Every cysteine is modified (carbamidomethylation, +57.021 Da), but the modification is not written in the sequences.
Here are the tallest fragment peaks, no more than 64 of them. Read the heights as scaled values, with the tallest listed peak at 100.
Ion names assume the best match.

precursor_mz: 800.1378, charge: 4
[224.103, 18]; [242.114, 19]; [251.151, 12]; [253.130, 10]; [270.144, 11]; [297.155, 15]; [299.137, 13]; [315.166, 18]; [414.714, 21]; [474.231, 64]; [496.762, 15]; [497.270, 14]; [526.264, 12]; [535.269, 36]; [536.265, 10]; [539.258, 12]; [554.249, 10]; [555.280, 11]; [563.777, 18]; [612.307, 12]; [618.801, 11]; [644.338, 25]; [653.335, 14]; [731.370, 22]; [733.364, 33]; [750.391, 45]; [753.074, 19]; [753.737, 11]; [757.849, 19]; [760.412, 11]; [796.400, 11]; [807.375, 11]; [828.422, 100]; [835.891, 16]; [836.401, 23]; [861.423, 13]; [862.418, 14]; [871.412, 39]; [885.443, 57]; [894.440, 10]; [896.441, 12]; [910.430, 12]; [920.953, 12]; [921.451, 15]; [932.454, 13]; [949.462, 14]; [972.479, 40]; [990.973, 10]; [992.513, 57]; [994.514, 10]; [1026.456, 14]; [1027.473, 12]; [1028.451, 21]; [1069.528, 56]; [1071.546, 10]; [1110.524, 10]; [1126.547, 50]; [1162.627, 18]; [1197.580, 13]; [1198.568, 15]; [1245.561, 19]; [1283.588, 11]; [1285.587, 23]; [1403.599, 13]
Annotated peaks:
- 474.231: y4
- 644.338: y6 +GL
- 731.370: y7 +S
- 828.422: y8 +P
- 414.714: y8^2
- 885.443: y9 +G
- 972.479: y10 +S
- 1069.528: y11 +P
- 535.269: y11^2
- 1126.547: y12 +G
- 563.777: y12^2
- 1197.580: y13 +A
- 750.391: y25^3
- 242.114: b3 +GPS
- 299.137: b4 +G
- 539.258: b12^2
- 526.264: y11-18^2
- 224.103: b3-18
- 1245.561: b14-18
- 297.155: internal KGE-18
- 315.166: internal KGE
Sequence: GPSGPP[+15.9949]GPDGNKGEPGVVGAVGTAGPSGPSGLP[+15.9949]GER [25%] / GPSGPPGPDGNKGEP[+15.9949]GVVGAVGTAGPSGPSGLP[+15.9949]GER [10%]
The doubt is over which residue is modified.

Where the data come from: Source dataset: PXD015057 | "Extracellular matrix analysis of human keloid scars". The biological source of the sample is Homo sapiens. Conditions of this sample: material: dermis (de-epithelialized skin); extract: 4 M guanidine hydrochloride (integral ECM fraction). The enzyme used for digestion was trypsin. Mass spectrometer: Q Exactive.